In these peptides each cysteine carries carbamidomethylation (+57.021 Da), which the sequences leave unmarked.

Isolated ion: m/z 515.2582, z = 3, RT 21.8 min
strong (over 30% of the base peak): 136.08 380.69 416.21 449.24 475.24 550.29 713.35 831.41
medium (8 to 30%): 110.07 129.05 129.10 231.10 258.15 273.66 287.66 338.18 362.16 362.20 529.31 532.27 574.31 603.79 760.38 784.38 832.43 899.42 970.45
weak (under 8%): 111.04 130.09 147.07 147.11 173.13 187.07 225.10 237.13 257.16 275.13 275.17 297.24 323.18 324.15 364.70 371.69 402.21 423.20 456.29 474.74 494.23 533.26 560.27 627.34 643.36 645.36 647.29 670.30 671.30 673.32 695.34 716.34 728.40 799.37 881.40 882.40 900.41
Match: LSHHVADAYTSSQK
Confidence: high
Other possibilities: none
Mods: none
Mass error: +6.5 ppm
Intensity explained: 80%
Bonds covered: 11 of 13
Protein's organism: Homo sapiens
Precursor neutral mass: 1542.753 Da
What each peak is: 110.07 [immonium H], 129.10 [y1-H2O], 130.09 [y1-NH3], 136.08 [immonium Y], 147.11 [y1], 173.13 [a2], 187.07 [internal-AD], 225.10 [internal-SH], 257.16 [y2-H2O], 258.15 [y2-NH3], 275.13 [internal-HH], 275.17 [y2], 287.66 [b5++], 323.18 [b6++], 338.18 [b3], 362.16 [internal-SHH], 362.20 [y3], 371.69 [b7-H2O++], 380.69 [b7++], 416.21 [b8++], 423.20 [internal-HVAD], 449.24 [y4], 475.24 [b4], 532.27 [y5-H2O], 533.26 [y5-NH3], 550.29 [y5], 574.31 [b5], 603.79 [y11++], 627.34 [b6-H2O], 645.36 [b6], 695.34 [y6-H2O], 713.35 [y6], 760.38 [b7], 784.38 [y7], 831.41 [b8], 881.40 [y8-H2O], 882.40 [y8-NH3], 899.42 [y8], 970.45 [y9]

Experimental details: Biological source: Homo sapiens. Frag. method: HCD.